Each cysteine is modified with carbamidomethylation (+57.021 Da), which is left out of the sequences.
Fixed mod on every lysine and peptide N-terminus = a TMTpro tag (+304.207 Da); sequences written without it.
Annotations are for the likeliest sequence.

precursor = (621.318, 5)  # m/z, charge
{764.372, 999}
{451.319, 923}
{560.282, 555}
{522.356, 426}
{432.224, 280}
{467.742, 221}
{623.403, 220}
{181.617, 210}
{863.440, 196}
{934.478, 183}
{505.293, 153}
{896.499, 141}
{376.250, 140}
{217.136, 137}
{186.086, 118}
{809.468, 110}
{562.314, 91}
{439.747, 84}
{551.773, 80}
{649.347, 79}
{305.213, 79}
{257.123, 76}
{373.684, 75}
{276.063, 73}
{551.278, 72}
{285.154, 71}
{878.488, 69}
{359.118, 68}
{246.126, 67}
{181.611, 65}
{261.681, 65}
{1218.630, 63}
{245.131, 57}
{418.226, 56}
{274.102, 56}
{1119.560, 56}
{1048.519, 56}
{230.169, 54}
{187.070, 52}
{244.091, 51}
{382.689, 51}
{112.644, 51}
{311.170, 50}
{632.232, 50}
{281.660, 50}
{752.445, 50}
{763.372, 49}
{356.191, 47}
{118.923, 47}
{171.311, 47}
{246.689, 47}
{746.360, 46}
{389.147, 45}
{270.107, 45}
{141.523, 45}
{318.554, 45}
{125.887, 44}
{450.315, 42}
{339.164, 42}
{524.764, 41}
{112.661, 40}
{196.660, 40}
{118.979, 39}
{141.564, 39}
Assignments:
  451.319 y1
  522.356 y2
  261.681 y2^2
  623.403 y3
  752.445 y4
  809.468 y5
  896.499 y6
  376.250 b1
  505.293 b2
  562.314 b3
  649.347 b4
  764.372 b5
  863.440 b6
  934.478 b7
  1048.519 b8
  1119.560 b9
  1218.630 b10
  878.488 y6-H2O
  439.747 y6-H2O^2
  746.360 b5-H2O
  186.086 internal AN
  187.070 internal EG
  217.136 internal IM-CO
  244.091 internal DGA
  245.131 internal IM
  257.123 internal ANA
  274.102 internal EGS
  276.063 internal DC
  285.154 internal VAN
  356.191 internal VANA
  359.118 internal DGAD
  389.147 internal DCI
  305.213 cleaved tag
Suggested sequence: AEGSDVANAVLDGADCIMLSGETAK
ID confidence: secure
PTMs: only the fixed ones | Theoretical neutral mass: 3101.5506 Da | Explained intensity: 66% | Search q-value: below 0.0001 | Protein's organism: Homo sapiens | Order not fixed by the main ion series: L11-L19

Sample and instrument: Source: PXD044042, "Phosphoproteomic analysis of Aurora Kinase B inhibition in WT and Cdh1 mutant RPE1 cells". organism=Homo sapiens. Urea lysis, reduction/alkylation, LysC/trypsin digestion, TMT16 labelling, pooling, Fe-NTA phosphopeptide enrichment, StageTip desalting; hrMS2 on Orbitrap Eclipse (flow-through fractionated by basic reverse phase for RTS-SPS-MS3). Sample conditions: strain: RPE1; material: cells; tmt mix: wild type and Cdh1 mutant, barasertib and untreated. Digestion protease: trypsin. The fragmentation method was HCD, and the measurements were made on Orbitrap Eclipse.